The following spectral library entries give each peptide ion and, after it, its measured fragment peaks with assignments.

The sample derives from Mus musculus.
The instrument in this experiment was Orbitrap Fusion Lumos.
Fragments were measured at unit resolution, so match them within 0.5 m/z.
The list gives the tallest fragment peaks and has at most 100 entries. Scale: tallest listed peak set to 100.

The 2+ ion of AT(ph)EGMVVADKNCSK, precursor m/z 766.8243
129.00 21 y1-H2O
130.07 9
145.12 30
147.11 13 y1
155.09 28 b2-H3PO4
173.11 26
175.17 12
187.16 15
204.07 23
211.17 10
213.07 11
226.10 25
227.17 12
231.05 14
234.26 13
244.08 17
270.15 8
272.18 11
284.03 14 b3-H3PO4
286.16 11
288.09 45
289.27 9
300.05 9
312.15 9
314.98 10
316.07 10
318.16 25
331.12 10
337.05 15 y3
340.20 9
341.16 22
343.09 12
359.06 25
371.02 9
383.86 10
389.16 8
396.14 12
401.08 13
413.15 17
414.11 55
415.25 12
417.08 11
419.10 11
428.11 9
429.27 11
432.73 18 y8^2
433.99 11
447.19 10
451.13 37 y4
461.11 8
467.09 11
472.22 34 b5-H3PO4
482.02 8
482.76 12
486.14 13
488.19 12
490.13 18
500.24 9
513.08 11
528.14 20
544.08 10
545.16 9
561.21 18 y5-H2O
562.35 9 y5-H2O iso1
571.23 21 b6-H3PO4
576.61 13
579.16 47 y5
580.13 22 y5 iso1
585.25 9
589.17 11
599.07 11
610.50 8
627.12 9
631.21 15
632.18 10
634.24 9
641.00 12
643.08 9
652.12 12
688.27 9
694.22 40 y6
695.21 14 y6 iso1
700.96 10
717.59 11
718.27 15
730.25 14
748.29 10 y7-NH3
749.05 15
846.27 9
847.23 12
864.34 100 y8
865.30 42 y8 iso1
866.24 9
927.32 15
946.49 10
963.38 74 y9
964.35 40 y9 iso1
1094.64 9
1151.44 19 y11
1152.41 13 y11 iso1
Assignment confidence: 99%

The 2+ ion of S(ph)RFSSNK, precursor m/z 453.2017
129.08 100 y1-H2O
130.06 39
136.07 5
147.04 21 y1
159.04 8
175.13 12
197.13 7
198.11 5
199.08 4
202.14 4
207.12 26
208.02 7
209.11 21 y4-H2O^2
210.07 5
224.17 4
226.11 23 b2-H3PO4
230.25 4
234.07 5
235.07 6
239.01 20
241.01 5
244.16 6
256.24 5
257.03 14
258.06 5
258.92 4
260.06 5
261.10 11 y2
262.12 5
264.23 4
270.04 4
273.32 6
277.21 6
288.25 5
291.22 8
294.12 5
295.14 12
296.05 12 a2
297.32 6
300.19 4
309.15 4
312.21 5
314.99 6
317.11 6
318.36 7
319.26 4
321.08 6
324.09 24 b2
325.15 9
326.09 5
327.05 7
328.07 8
329.08 7
331.23 5
336.21 9
339.25 5
343.11 6
344.15 7
348.15 12 y3
353.94 11
354.86 7
356.02 6
357.95 6
361.07 7
363.12 4
367.23 4
369.23 6
370.67 6
372.11 52
373.11 11
374.10 5
376.17 5
377.26 4
381.89 4
389.10 5
392.10 7
393.11 6
394.29 4
395.18 6
397.34 5
399.24 5
402.93 5
412.21 4
414.07 5
417.30 4
435.06 11 y4
436.10 8
471.10 7 b3
483.29 5
489.22 16
490.12 5
516.13 4
530.08 6
534.15 12
558.11 6 b4
645.15 7 b5
663.27 15
664.26 5
776.33 4
777.29 4
Assignment confidence: 95%

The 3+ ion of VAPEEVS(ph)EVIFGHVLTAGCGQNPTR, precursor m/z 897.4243
129.11 21
136.04 27
143.06 26 a2
147.11 16
167.04 11
171.13 29 b2
175.08 26 y1
187.10 12 y3^2
197.11 13
199.13 53 b4^2
201.09 15
211.13 12
217.15 13
227.17 65
228.15 19
229.07 19
244.15 21 y4^2
247.12 11
294.11 11
298.13 13
300.24 11
312.09 11
316.15 26
328.16 13
342.19 15
356.13 80 y3-NH3
357.12 30
373.19 29 y3
383.18 12
409.18 13
415.14 12
427.13 18
428.14 11
429.18 13
455.21 30
526.19 17 b5
528.15 11
554.19 16
555.16 13
569.98 14
589.88 15
598.58 24
599.40 15
613.09 43
653.28 12
657.20 16
662.36 14
671.22 17
672.27 13 y6
677.13 12
689.12 13
742.40 13
752.35 11
753.87 18
766.60 12
768.37 12
770.20 19
771.22 15
779.48 14 y15^2
798.61 11
808.24 11
814.22 11
832.32 43 y8
833.30 18 y8 iso1
834.15 13
835.75 12
869.34 14
883.40 12
885.52 12 y17^2 or b16-H2O^2
886.47 14
903.28 22 y9 or b8-H2O
904.26 17
905.39 13
941.10 12
970.24 12
974.66 14
993.56 42
994.36 25
1002.29 11
1004.39 65 y10
1005.39 34 y10 iso1
1016.80 12
1043.33 29
1099.48 23 y11-H2O
1101.67 16
1107.98 15
1108.63 13
1117.45 100 y11
1118.44 52 y11 iso1
1119.47 28
1163.68 19
1172.70 16
1216.51 44 y12
1217.62 32 y12 iso1
1222.92 14
1238.67 11
1353.51 16
1354.72 12
1410.66 31 y14
1411.58 26 y14 iso1
Assignment confidence: 99%

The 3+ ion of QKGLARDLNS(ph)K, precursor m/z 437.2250
129.14 25
130.01 24
136.06 12
155.05 9
157.05 10
158.08 26
159.00 16
165.96 8
167.13 8
175.07 100
176.04 8
183.05 8
184.06 9
185.09 16
192.13 10
201.12 15
212.07 20
213.13 18
226.05 15
227.10 36
230.10 29
236.26 10
240.15 9
241.03 9
244.17 23
255.33 10
258.30 10
262.08 86
263.21 10
264.77 8
267.99 9
271.16 36 y4^2
272.17 18
273.16 13
279.72 15
287.19 20
288.18 23
289.22 8
310.44 8
311.21 13
312.19 9
327.30 11
329.12 23
338.96 10
341.07 8
359.14 50
360.10 29
364.55 11
366.21 10
369.28 9
371.33 9
378.48 11
381.34 9
386.03 10
399.20 8
401.28 11
402.10 12
403.92 14
406.27 9
408.91 12
410.93 11
416.33 10
417.28 9
419.18 9
422.45 16
428.54 40
434.33 9
442.19 15 y7^2 or b8^2
445.38 8
458.24 11
473.04 26
474.13 9
474.96 9
476.99 11
477.86 16
498.36 11 b5
499.19 8
510.17 11
515.30 71
516.24 24
527.27 16 y9^2
541.37 20 y4
542.29 12
545.22 15
554.45 8
557.35 8
558.20 34
583.27 12
584.20 19
585.27 16
586.24 14
612.30 8
616.22 31
617.33 10
630.27 38
631.40 14
671.35 18
672.36 8
689.29 9
699.32 12
Assignment confidence: 90%